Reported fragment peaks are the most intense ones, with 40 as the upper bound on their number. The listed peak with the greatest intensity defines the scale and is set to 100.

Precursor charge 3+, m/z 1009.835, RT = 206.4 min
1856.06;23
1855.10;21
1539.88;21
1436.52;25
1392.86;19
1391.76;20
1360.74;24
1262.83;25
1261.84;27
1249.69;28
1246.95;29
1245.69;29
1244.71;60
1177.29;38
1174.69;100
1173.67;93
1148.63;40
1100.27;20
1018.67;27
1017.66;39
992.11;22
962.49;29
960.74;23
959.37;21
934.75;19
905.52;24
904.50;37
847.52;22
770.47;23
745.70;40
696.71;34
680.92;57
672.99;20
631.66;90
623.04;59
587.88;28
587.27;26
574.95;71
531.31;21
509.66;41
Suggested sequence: [TMT6plex]-VSDTGSAGLMLVEFFAPWC[Carbamidomethyl]GHC[Carbamidomethyl]K[TMT6plex] (confident)
Modified residues: a TMT 6/10/11-plex tag on the N-terminus, carbamidomethylation on C19, carbamidomethylation on C22 and a TMT 6/10/11-plex tag on K23 | Share of listed intensity explained: 63% | Cleavages seen: 12 of 22 | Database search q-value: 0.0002 | Source protein: Protein disulfide-isomerase A3 (Pdia3, P27773) | Protein positions: 39-61 | Species: Mus musculus | Measured neutral mass: 3026.483 Da | Order not shown by the fragments: V1-D3, T4-A7, P17-H21, C22-K23
Ion assignments: b3 = 531.31 | b10^2+ = 574.95 | y7^2+ = 587.27 | b11^2+ = 631.66 | b12^2+ = 680.92 | y9^2+ = 696.71 | b13^2+ = 745.70 | b7 = 847.52 | b8 = 904.50 | b8 13C = 905.52 | b9 = 1017.66 | b9 13C = 1018.67 | b10 = 1148.63 | y7 = 1173.67 | y8 = 1244.71 | y8 13C = 1245.69 | b21^2+ = 1246.95 | b11 = 1261.84 | b11 13C = 1262.83 | b12 = 1360.74 | y9 = 1391.76 | y9 13C = 1392.86 | b16 = 1855.10 | b16 13C = 1856.06

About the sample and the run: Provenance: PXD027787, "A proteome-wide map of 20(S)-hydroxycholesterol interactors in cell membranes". Derived from Mus musculus. Sample details: strain: NIH3T3; material: cell lysate; extract: biotinylated 20(S)-hydroxycholesterol probe pulldown; method: TMT10plex labelling, real-time search. The digest was prepared with trypsin. Which fragmentation method? CID. The fragment scans are low resolution (about ±0.5 m/z).